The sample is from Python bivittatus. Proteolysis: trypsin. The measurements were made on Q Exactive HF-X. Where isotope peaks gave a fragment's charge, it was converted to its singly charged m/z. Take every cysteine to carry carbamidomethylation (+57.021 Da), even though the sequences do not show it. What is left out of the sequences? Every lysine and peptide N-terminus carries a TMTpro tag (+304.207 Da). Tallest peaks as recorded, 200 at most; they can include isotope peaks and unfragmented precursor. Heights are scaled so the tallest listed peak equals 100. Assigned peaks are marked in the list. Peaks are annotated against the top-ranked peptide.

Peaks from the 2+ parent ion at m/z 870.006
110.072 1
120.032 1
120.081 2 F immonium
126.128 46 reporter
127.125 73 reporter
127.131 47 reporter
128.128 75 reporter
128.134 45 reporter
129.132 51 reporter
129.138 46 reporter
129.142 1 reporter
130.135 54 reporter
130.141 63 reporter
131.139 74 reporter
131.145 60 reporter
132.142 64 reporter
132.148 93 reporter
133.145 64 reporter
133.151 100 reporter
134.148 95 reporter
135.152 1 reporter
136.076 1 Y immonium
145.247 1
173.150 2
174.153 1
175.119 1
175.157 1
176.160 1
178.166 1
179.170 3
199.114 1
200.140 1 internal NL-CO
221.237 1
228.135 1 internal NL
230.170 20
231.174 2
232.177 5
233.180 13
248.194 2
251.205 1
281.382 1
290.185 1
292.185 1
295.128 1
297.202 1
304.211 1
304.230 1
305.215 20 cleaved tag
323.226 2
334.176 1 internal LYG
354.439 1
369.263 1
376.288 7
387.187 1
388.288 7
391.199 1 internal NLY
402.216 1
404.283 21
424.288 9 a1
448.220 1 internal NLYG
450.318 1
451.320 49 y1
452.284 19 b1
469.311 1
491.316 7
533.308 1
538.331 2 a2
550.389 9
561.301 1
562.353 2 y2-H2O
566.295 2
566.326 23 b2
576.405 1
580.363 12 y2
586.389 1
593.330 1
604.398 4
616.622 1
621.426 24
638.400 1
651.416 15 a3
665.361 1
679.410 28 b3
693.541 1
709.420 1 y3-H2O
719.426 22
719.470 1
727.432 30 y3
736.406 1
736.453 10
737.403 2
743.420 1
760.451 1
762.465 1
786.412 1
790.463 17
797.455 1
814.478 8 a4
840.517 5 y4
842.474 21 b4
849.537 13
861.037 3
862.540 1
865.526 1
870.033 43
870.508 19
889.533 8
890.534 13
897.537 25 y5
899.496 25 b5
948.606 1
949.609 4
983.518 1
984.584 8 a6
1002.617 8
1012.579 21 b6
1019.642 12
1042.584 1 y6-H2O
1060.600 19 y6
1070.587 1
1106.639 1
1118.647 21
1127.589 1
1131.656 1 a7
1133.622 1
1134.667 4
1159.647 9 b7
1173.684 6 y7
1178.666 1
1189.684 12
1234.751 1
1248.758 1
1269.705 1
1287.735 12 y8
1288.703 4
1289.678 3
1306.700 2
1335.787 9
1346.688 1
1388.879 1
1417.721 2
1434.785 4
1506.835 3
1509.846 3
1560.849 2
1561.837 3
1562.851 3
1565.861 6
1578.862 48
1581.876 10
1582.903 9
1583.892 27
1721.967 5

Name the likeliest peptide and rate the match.
#1 FNLYGIFEK (99%)

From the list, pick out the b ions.
b1, b2, b3, b4, b5, b6 and b7.

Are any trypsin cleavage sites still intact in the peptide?
No, none.

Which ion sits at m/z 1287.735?
Ion: y8. m/z: 1287.735. Corresponds to the last 8 residues (NLYGIFEK), charge 1+.

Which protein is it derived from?
Tenascin-X (TNXB, A0A9F5JBY9), residues 331 to 339.